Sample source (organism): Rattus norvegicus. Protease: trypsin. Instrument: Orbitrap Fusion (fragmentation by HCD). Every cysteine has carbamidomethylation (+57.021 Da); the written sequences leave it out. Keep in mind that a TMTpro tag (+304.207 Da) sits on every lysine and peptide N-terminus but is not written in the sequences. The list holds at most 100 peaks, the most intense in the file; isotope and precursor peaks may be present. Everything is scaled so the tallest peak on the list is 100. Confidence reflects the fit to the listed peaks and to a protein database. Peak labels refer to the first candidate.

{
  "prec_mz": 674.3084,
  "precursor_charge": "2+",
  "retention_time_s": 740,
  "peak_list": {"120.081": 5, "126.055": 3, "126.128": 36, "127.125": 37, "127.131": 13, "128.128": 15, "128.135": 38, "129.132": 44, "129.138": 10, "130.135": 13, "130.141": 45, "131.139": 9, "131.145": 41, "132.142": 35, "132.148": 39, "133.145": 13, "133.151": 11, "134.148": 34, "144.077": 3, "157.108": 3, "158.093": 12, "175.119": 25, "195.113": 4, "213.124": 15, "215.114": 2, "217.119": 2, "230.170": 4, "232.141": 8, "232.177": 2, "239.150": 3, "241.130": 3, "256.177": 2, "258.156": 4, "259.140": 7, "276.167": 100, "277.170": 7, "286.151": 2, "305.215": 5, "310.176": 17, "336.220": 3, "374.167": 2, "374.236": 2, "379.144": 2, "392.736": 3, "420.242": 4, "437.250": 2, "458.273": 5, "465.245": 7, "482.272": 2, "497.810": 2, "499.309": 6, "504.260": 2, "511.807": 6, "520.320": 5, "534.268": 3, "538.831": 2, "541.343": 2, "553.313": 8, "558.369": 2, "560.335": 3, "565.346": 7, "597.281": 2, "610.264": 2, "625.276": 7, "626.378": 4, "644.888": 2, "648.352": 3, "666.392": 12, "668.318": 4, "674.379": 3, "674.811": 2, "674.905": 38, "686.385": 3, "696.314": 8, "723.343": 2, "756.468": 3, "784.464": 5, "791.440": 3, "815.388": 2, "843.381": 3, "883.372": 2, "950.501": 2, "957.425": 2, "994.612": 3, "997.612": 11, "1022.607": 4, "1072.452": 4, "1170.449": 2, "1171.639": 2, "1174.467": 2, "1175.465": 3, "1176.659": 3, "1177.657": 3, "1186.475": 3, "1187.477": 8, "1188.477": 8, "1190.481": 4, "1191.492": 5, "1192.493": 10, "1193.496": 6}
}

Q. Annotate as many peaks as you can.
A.
- 120.08: immonium F
- 126.13: reporter
- 127.13: reporter
- 127.13: reporter
- 128.13: reporter
- 128.14: reporter
- 129.13: reporter
- 129.14: reporter
- 130.14: reporter
- 130.14: reporter
- 131.14: reporter
- 131.15: reporter
- 132.14: reporter
- 132.15: reporter
- 133.15: reporter
- 133.15: reporter
- 134.15: reporter
- 157.11: y1-H2O
- 158.09: y1-NH3
- 175.12: y1
- 258.16: y2-H2O
- 259.14: y2-NH3
- 276.17: y2
- 277.17: y2 isotope
- 305.22: intact tag
- 374.17: y3-NH3
- 379.14: internal CAF
- 437.25: a1
- 465.25: b1
- 597.28: a2
- 625.28: b2
- 668.32: a3
- 696.31: b3
- 723.34: y6
- 815.39: a4
- 843.38: b4
- 883.37: y7
- 957.43: b5
- 1072.45: b6

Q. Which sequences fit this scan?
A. CCAFNDTR [high]

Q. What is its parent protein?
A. Cell division cycle 23 (Cdc23, A0A8I6AB31), residues 536 to 543.

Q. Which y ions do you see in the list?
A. y1, y2, y6 and y7.

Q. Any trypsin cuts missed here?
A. Zero missed sites.

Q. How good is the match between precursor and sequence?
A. Referenced to the computed m/z of 674.3089, the error is -0.7 ppm.